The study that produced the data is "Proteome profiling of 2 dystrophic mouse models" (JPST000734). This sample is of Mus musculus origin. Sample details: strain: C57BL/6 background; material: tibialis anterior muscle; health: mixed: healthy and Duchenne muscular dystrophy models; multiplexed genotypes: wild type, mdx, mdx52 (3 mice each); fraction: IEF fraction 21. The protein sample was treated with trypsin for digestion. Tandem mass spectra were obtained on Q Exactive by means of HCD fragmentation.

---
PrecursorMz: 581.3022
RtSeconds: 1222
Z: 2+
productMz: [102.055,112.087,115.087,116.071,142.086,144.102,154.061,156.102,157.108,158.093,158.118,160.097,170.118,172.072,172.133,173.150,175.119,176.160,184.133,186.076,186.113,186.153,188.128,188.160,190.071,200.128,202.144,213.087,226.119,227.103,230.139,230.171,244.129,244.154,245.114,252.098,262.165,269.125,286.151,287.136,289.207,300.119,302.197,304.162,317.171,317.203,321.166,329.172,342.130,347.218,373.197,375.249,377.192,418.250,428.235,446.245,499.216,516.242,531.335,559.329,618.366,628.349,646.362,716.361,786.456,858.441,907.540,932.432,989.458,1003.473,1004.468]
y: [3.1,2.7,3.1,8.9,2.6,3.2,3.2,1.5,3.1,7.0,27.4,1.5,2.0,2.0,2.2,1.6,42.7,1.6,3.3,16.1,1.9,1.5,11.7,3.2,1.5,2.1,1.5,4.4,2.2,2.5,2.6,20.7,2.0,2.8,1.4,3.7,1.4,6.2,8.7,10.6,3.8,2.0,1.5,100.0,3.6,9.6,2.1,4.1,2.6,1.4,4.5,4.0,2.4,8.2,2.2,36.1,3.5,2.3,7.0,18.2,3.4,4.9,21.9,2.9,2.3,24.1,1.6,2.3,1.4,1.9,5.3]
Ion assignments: 175.119 y1 +R, 304.162 y2 +E, 516.242 y4 +PD, 716.361 y6 +IS, 317.203 b1 +[TMT6plex]-S, 446.245 b2 +E, 559.329 b3 +I, 646.362 b4 +S, 858.441 b6 +PD, 157.108 y1-H2O, 158.093 y1-NH3, 286.151 y2-H2O, 287.136 y2-NH3, 499.216 y4-NH3, 428.235 b2-H2O, 628.349 b4-H2O, 289.207 a1, 418.250 a2, 531.335 a3, 618.366 a4, 213.087 internal PD, 300.119 internal SPD, 342.130 internal PDE, 102.055 imm(E), 112.087 imm(R-NH3), 230.171 cleaved tag
Peptide: [TMT6plex]-SEISPDER (99%)
Monoisotopic mass: 1160.5876 Da | Precursor error: +1.9 ppm | Bond coverage: 6 of 7 | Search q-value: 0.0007 | Source protein: SEC24 homolog D, COPII coat complex component (Sec24d, Q6NXL1) | Residues: 859-866 | Neutral mass: 1160.590 Da | Stretches of unproven order: P5-D6